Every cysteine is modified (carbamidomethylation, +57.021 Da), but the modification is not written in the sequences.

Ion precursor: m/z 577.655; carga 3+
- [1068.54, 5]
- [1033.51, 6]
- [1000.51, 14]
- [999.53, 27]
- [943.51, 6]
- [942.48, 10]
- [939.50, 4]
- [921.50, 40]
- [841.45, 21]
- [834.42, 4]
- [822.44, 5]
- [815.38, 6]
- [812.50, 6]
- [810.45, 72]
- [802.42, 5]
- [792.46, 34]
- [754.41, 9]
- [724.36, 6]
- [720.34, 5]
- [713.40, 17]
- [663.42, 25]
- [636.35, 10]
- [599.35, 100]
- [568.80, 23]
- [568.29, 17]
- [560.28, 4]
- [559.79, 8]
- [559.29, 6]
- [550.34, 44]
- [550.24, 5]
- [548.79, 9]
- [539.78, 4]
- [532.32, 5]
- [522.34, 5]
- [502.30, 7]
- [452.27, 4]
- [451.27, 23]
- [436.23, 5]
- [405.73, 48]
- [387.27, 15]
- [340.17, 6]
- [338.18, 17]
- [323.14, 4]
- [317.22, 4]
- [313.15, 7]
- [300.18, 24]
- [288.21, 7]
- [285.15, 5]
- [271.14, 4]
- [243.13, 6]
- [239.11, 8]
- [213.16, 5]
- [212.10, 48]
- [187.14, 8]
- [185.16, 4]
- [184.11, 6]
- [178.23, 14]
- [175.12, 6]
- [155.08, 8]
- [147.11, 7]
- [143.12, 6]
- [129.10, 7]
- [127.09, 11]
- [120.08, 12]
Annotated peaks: 175.12 [y1] | 288.21 [y2] | 387.27 [y3] | 502.30 [y4] | 599.35 [y5] | 300.18 [y5^2] | 713.40 [y6] | 810.45 [y7] | 405.73 [y7^2] | 939.50 [y8] | 1068.54 [y9] | 239.11 [b2] | 338.18 [b3] | 451.27 [b4] | 550.34 [b5] | 663.42 [b6] | 792.46 [b7] | 921.50 [b8] | 532.32 [b5-18] | 522.34 [a5] | 184.11 [PN-28 internal] | 185.16 [VL-28 internal] | 212.10 [PN internal] | 213.16 [VL internal] | 243.13 [LE internal]
Shortlist:
* THVLVLEEPNPDVLR (almost certain)
Modified residues: none
Chemical formula: C77H127N21O24
Calculated monoisotopic mass: 1729.9363 Da
Matched intensity: 63%
Bond coverage: 13 of 14
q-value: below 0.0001
Order not fixed by the main ion series: T1-H2

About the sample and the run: enzyme=trypsin. MS2 spectra: HCD, acquired on Orbitrap Fusion Lumos.